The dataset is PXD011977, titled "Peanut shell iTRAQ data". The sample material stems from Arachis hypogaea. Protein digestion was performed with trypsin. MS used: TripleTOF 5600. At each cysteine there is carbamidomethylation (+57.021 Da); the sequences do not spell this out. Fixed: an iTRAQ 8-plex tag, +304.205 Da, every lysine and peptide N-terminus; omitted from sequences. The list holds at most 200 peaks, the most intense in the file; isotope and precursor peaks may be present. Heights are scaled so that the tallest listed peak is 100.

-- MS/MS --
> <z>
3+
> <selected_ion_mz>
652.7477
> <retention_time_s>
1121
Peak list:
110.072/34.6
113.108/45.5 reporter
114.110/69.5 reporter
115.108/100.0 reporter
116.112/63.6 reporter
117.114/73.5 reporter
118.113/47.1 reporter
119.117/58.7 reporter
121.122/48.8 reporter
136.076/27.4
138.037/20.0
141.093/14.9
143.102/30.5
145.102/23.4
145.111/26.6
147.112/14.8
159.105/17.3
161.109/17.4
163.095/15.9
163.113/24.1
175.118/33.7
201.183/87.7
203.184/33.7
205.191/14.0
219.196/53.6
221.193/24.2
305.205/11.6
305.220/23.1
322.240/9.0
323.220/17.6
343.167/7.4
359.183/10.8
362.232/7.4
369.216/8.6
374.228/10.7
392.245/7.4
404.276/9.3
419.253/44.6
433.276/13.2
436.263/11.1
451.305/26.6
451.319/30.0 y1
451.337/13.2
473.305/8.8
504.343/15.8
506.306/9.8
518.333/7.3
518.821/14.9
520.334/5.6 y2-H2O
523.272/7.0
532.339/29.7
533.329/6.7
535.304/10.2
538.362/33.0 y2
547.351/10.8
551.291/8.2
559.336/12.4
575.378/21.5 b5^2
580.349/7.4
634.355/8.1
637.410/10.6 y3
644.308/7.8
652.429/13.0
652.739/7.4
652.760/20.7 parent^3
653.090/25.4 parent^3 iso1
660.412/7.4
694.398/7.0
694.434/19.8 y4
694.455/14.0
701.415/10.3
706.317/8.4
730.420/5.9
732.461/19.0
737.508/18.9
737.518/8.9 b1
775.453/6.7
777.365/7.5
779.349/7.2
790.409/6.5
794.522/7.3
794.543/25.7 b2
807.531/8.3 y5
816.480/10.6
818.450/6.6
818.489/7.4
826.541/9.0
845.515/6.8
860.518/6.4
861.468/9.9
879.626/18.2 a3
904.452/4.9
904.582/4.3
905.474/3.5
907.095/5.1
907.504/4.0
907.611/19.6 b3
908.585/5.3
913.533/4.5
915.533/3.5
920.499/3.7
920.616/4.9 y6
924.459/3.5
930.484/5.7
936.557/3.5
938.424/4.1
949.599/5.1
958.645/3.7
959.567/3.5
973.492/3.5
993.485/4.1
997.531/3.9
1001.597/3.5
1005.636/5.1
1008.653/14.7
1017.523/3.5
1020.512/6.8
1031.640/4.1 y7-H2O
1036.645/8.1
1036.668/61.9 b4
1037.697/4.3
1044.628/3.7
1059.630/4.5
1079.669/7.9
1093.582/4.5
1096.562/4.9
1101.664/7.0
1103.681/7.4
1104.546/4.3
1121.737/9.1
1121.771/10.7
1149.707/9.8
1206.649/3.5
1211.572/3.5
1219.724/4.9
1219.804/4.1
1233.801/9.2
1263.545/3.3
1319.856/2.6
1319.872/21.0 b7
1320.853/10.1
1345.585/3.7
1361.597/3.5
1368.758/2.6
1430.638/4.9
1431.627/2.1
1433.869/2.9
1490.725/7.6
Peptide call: KGIELLGVSK
Posterior probability: 99%
Mods: only the fixed ones; Molecular formula: C68[13C]21H158N21[15N]3O23; Theoretical neutral mass: 1955.2547 Da; Precursor error: -17.1 ppm; Intensity explained: 38%; Bonds covered: 9 of 9; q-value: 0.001; Residues whose order the peaks leave open: none